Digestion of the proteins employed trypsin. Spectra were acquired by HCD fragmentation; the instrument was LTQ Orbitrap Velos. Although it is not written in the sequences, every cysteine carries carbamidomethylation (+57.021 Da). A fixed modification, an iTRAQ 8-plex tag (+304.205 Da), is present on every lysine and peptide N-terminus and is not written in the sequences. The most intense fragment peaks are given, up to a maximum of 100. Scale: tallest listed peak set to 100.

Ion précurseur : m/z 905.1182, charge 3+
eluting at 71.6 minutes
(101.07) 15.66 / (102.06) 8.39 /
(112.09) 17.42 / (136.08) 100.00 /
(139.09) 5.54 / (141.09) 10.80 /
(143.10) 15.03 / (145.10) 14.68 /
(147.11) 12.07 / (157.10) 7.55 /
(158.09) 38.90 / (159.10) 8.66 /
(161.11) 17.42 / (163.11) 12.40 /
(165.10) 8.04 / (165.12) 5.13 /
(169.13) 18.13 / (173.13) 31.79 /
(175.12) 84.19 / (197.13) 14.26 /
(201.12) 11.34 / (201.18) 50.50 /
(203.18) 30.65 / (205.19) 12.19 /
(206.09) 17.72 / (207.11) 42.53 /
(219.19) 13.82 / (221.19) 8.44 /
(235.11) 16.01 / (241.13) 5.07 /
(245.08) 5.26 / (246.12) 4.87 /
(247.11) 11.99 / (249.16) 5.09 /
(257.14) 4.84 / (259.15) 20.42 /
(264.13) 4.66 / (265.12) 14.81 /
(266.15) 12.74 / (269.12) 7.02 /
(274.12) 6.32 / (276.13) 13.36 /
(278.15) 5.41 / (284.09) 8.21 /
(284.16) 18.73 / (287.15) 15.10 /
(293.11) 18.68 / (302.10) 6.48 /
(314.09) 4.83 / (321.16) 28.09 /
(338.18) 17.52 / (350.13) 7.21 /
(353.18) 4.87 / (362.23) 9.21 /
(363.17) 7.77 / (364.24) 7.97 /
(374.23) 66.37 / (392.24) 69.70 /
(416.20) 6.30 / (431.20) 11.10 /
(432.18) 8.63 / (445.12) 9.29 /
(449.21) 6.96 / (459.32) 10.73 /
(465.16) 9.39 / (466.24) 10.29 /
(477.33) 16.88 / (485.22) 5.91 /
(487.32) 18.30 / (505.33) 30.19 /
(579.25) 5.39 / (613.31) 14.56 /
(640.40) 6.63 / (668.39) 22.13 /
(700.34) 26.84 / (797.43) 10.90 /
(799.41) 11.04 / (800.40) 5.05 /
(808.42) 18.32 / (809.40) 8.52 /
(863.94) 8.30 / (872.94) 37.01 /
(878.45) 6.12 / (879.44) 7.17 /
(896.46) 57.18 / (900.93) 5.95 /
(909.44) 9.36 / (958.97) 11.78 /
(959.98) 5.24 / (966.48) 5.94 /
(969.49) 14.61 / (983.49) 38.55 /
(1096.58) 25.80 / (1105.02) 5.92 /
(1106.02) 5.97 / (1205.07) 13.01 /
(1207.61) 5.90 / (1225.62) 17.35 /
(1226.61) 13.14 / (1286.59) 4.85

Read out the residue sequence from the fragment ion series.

The precursor ion (m/z 905.1182, charge 3+) has a neutral mass of 2712.333 Da.

Series: y; read from: C-terminus; start: water plus a proton (19.018):
y1 175.12: +156.10 = R
y2 338.18: +163.06 = Y
y3 466.24: +128.06 = Q
y4 613.31: +147.07 = F
y5 700.34: +87.03 = S
y6 799.41: +99.07 = V
y7 896.46: +97.05 = P
y8 983.49: +87.03 = S
y9 1096.58: +113.09 = L/I
y10 1225.62: +129.04 = E
How far from the last y ion to MH+? 1487.72 = an open gap

b series, N-terminal residue first, counted from a proton (1.007):
b1 392.24: +391.23 = S with the terminal +304.21
b2 505.33: +113.09 = L/I
b3 668.39: +163.06 = Y
b4 797.43: +129.04 = E
b6 969.49: +172.06 = a gap consistent with D + G

b 969.49 plus y 1225.62 differs from the neutral mass plus two protons by 519.24 = an open gap

These singly charged ions give only part of the sequence: SLYE<gap 172.06><gap 519.24>ELSPVSFQYR. L = Leu or Ile.

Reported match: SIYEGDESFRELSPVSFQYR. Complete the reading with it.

172.06 Da is GD, whose residues add up to 172.048.
519.24 Da is ESFR, whose residues add up to 519.244.
Calculated mass 2712.334 Da; observed 2712.333 Da.

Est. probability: 99%
What each peak is:
101.07 → imm Q
102.06 → imm E
112.09 → imm R-NH3
136.08 → imm Y
158.09 → y1-NH3+
169.13 → internal PV-CO
173.13 → internal LS-CO
175.12 → y1+
197.13 → internal PV
201.12 → internal LS
207.11 → internal SF-CO
235.11 → internal SF
245.08 → internal DE
265.12 → internal YE-CO
266.15 → internal SPV-H2O
276.13 → internal FQ
284.09 → internal EGD-H2O
284.16 → internal SPV
293.11 → internal YE
302.10 → internal EGD
321.16 → y2-NH3+
338.18 → y2+
350.13 → internal YEG
363.17 → internal SFQ
364.24 → a1+
392.24 → b1+
449.21 → y3-NH3+
465.16 → internal YEGD
466.24 → y3+
477.33 → a2+
487.32 → b2-H2O+
505.33 → b2+
613.31 → y4+
640.40 → a3+
668.39 → b3+
700.34 → y5+
797.43 → b4+
799.41 → y6+
800.40 → y6+ isotope
808.42 → y13++
809.40 → b11++
863.94 → y14-H2O++
872.94 → y14++
878.45 → y7-H2O+
879.44 → y7-NH3+
896.46 → y7+
900.93 → b13-NH3++
909.44 → b13++
958.97 → y16++
966.48 → y8-NH3+
969.49 → b6+
983.49 → y8+
1096.58 → y9+
1105.02 → y18++
1207.61 → y10-H2O+
1225.62 → y10+
1226.61 → y10+ isotope